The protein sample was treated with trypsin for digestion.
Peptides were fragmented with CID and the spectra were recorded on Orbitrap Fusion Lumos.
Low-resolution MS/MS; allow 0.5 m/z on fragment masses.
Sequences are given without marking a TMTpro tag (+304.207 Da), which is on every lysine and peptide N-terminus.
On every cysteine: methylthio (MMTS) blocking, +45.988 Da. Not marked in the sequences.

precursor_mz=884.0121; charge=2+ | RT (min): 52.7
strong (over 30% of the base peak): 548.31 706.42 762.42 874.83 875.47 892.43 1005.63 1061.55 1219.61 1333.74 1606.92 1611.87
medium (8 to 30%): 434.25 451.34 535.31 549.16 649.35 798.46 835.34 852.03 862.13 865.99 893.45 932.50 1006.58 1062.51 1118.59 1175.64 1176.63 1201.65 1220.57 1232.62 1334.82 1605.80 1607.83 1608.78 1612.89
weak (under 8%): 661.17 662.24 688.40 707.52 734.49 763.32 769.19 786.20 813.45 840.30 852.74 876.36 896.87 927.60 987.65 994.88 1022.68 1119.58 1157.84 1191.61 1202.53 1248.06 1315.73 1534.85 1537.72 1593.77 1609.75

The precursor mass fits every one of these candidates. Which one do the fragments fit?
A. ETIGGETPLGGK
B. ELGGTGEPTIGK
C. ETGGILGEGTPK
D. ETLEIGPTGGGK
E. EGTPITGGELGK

C
How many b and y ions does each candidate match? 11 for A, 7 for B, 18 for C, 7 for D and 4 for E.

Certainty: 0.99
What each peak is: 434.25 (b1) | 451.34 (y1) | 535.31 (b2) | 548.31 (y2) | 549.16 (y2 isotope) | 649.35 (b4 or y3) | 688.40 (y4-H2O) | 706.42 (y4) | 707.52 (y4 isotope) | 734.49 (a5) | 762.42 (b5) | 763.32 (b5 isotope) | 835.34 (y5) | 874.83 (precursor-H2O++) | 892.43 (y6) | 893.45 (y6 isotope) | 932.50 (b7) | 987.65 (y7-H2O) | 1005.63 (y7) | 1006.58 (y7 isotope) | 1061.55 (b8) | 1062.51 (b8 isotope) | 1118.59 (b9 or y8) | 1175.64 (y9) | 1176.63 (y9 isotope) | 1191.61 (a10) | 1201.65 (b10-H2O) | 1202.53 (b10-H2O isotope) | 1219.61 (b10) | 1220.57 (b10 isotope) | 1232.62 (y10) | 1315.73 (y11-H2O) | 1333.74 (y11) | 1334.82 (y11 isotope)